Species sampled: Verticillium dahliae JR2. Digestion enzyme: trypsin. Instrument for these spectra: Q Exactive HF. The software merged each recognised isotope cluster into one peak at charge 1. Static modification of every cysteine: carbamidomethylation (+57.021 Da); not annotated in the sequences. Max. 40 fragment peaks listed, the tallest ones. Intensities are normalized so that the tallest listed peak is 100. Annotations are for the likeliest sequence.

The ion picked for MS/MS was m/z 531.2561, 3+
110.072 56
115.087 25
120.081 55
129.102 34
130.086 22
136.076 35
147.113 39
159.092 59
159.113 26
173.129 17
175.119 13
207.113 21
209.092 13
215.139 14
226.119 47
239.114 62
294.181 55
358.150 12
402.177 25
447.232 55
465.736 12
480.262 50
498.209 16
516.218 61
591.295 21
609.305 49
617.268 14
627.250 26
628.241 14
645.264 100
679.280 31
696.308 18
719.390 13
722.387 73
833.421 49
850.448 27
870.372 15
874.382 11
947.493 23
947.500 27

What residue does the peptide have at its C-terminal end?
Lysine (K)

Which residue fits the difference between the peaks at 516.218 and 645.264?
The gap comes to 129.046. The residue that fits is glutamate (E), residue mass 129.043.

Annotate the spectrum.
110.072 immonium H | 120.081 immonium F | 129.102 y1-H2O | 130.086 y1-NH3 | 136.076 immonium Y | 147.113 y1 | 159.092 immonium W | 226.119 int PQ | 239.114 b2 | 294.181 y2 | 402.177 b3 | 465.736 y7-NH3++ | 480.262 y3 | 498.209 b4-H2O | 516.218 b4 | 591.295 y4-H2O | 609.305 y4 | 617.268 a5 | 627.250 b5-H2O | 628.241 b5-NH3 | 645.264 b5 | 722.387 y5 | 833.421 y6-NH3 | 850.448 y6 | 870.372 b7 | 947.500 y7

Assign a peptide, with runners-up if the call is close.
HTYNEPQIEWFK, 99%

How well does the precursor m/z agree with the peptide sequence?
Calculation gives m/z 531.2562, hence an error of -0.1 ppm.

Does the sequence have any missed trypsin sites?
No missed cleavages.

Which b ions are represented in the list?
b2, b3, b4, b5 and b7.

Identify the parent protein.
Aconitate hydratase, mitochondrial (VDGE_02332, A0A444RLH1), residues 763 to 774 (not unique: other genes encoding it, 1).